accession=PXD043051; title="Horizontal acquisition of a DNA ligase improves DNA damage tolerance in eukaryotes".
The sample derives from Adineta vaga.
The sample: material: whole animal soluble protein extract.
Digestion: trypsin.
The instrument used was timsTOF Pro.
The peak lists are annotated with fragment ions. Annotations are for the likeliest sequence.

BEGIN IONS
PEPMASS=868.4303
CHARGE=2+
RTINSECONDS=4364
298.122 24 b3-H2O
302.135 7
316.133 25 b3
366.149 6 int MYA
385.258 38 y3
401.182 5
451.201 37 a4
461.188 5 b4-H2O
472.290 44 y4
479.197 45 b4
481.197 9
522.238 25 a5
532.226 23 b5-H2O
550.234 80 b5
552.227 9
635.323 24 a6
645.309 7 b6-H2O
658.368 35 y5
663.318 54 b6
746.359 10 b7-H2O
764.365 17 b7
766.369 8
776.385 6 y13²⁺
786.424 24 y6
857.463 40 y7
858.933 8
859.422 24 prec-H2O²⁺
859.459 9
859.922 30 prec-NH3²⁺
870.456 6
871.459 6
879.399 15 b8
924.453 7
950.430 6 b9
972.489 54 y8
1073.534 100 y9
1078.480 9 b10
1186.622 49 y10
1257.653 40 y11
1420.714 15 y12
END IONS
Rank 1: PSMYALTDAQWSPIR, probability 0.99
Chemical formula: C78H118N20O23S
Precursor mass error: +3.5 ppm
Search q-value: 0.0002